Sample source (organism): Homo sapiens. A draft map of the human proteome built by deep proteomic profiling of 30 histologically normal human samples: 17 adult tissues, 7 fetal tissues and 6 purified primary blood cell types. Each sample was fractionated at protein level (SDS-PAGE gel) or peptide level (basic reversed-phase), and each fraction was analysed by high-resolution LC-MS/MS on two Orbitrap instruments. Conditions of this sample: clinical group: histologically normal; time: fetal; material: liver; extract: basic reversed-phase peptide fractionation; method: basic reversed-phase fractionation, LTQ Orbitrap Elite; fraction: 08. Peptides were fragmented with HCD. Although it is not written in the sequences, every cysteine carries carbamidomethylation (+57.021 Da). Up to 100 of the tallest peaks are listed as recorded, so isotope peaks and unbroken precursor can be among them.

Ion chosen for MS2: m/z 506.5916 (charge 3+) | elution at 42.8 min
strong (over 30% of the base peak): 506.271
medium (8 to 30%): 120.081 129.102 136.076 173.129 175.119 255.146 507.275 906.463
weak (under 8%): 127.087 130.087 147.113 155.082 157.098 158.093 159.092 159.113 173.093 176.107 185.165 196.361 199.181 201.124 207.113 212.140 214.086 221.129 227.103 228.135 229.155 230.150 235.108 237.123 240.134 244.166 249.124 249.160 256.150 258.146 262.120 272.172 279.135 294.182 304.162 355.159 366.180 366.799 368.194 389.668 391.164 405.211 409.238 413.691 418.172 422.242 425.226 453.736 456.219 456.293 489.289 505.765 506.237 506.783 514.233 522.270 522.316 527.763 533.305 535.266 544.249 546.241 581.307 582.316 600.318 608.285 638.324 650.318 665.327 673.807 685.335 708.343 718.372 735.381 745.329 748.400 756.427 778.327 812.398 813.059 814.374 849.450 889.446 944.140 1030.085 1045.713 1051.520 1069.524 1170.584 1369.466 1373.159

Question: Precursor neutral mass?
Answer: Applying (m/z − 1.00728) × 3 yields 1516.753 Da.

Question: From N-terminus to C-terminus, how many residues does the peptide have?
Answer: 13 amino acid residues.

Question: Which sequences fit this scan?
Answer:
- SIFTYGTSQKTER (almost certain, 99%)

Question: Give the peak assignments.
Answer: 173.129 -> a2, 136.076 -> imm Y, 175.119 -> y1, 120.081 -> imm F, 906.463 -> y8, 1069.524 -> y9, 201.124 -> b2, 748.400 -> y6, 535.266 -> y9²⁺, 405.211 -> y3, 158.093 -> y1-NH3, 258.146 -> y4-H2O²⁺, 453.736 -> y8²⁺, 849.450 -> y7, 533.305 -> y4, 889.446 -> y8-NH3, 1170.584 -> y10, 304.162 -> y2, 425.226 -> y7²⁺, 650.318 -> y11-H2O²⁺, 1051.520 -> y9-H2O

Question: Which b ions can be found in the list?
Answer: b2.